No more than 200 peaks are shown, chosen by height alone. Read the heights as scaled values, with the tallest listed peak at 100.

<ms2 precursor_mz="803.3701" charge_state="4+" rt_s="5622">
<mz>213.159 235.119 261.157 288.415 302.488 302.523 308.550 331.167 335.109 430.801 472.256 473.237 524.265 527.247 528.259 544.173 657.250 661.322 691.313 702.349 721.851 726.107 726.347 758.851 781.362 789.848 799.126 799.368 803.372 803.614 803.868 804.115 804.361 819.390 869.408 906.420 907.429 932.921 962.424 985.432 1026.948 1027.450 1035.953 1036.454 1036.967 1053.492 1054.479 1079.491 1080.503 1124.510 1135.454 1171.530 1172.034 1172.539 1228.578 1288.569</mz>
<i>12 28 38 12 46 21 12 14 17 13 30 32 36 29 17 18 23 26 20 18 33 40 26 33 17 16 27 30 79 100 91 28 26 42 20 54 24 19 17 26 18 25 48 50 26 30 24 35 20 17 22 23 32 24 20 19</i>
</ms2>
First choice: C[+119.0041]SPHLVLSALTSDNHGATYAFSGTHYWR, 0.85
Chemical formula: C141H204N40O43S2
Mass error: +2.0 ppm
Matched intensity: 54%
Bond coverage: 15 of 27
From protein: Hemopexin (HPX, P02790)
Organism: Homo sapiens
Measured neutral mass: 3209.451 Da
Order taken from the database: C1-S2, P3-H4, V6-L7, S8-A9, S12-H15, G16-T18, G23-T24, Y26-R28
Peak annotations: 213.16 (int LV), 235.12 (int PH), 331.17 (y4++), 524.27 (y3), 527.25 (y8++), 544.17 (b4), 657.25 (b5), 661.32 (y4), 726.11 (y26++++), 758.85 (y13++), 781.36 (y21+++), 799.13 (precursor-NH3++++), 803.37 (precursor++++), 819.39 (y6), 869.41 (b7), 906.42 (y7), 907.43 (y7 isotope), 932.92 (y16-H2O++), 962.42 (b18++), 985.43 (y17++), 1026.95 (y18-H2O++), 1027.45 (b9), 1035.95 (y18++), 1036.45 (y18++ isotope), 1053.49 (y8), 1079.49 (b20++), 1124.51 (y9), 1171.53 (y21++), 1172.03 (y21++ isotope), 1172.54 (y21++ 2nd isotope)

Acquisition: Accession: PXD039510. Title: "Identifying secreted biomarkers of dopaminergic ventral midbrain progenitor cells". Derived from Homo sapiens. The sample: method: label-free LC-MS/MS, Q Exactive HF-X. Digestion enzyme: trypsin. The spectra were recorded with HCD fragmentation.